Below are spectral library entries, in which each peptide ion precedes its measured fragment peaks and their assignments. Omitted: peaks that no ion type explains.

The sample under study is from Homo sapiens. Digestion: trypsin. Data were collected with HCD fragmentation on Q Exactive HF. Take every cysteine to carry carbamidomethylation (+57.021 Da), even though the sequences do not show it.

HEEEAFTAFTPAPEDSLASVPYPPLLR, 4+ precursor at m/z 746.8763
227.103	28	int(PE)
231.113	21	int(FT-H2O)
233.128	66	int(PY-CO)
249.123	36	int(FT)
261.124	52	int(PY)
267.110	27	b2
298.201	77	y5²⁺
342.130	71	int(PED)
413.672	52	b7-H2O²⁺
422.675	26	b7²⁺
428.257	50	y7²⁺
429.161	32	int(PEDS)
449.191	95	b8-H2O²⁺
498.344	30	y4
542.245	22	int(PEDSL)
578.365	38	y5-NH3
582.254	70	b10²⁺
595.391	193	y5
596.227	55	b5
613.282	47	int(PEDSLA)
743.299	71	b6
758.466	42	y6
826.335	94	b7-H2O
844.343	69	b7
855.509	999	y7
871.365	39	b16-H2O²⁺
897.367	73	b8-H2O
915.383	229	b8
954.577	29	y8
1041.612	74	y9
1062.454	98	b9
1112.644	52	y10
1145.492	53	b10-H2O
1163.499	86	b10
1313.582	23	b12-H2O
1331.595	46	b12
1653.881	20	y15
How sure: 0.99

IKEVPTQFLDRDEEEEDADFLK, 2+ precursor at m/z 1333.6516
242.186	254	b2
260.197	187	y2
371.230	343	b3
407.265	857	y3
470.299	321	b4
522.292	312	y4
593.330	999	y5
708.358	238	y6
837.404	182	y7
966.452	193	y8
1037.479	163	b17²⁺
1095.481	136	y9
1099.003	885	y18²⁺
1130.525	736	b19²⁺
1148.541	584	y19²⁺
1171.637	535	b10
1195.547	123	b20-NH3²⁺
1204.061	900	b20²⁺
1213.055	332	y20²⁺
1224.536	305	y10
1251.593	153	b21-H2O²⁺
1252.076	194	b21-NH3²⁺
1260.599	869	b21²⁺
1324.636	902	precursor-H2O²⁺
1442.764	427	b12
1495.653	638	y12
1571.802	173	b13
1700.842	241	b14
1829.898	203	b15
1870.862	156	y15
1958.936	226	b16
2073.970	833	b17
2144.979	178	b18
2179.009	147	y18-H2O
2179.976	219	y18-NH3
2197.001	937	y18
2260.043	671	b19
How sure: 0.99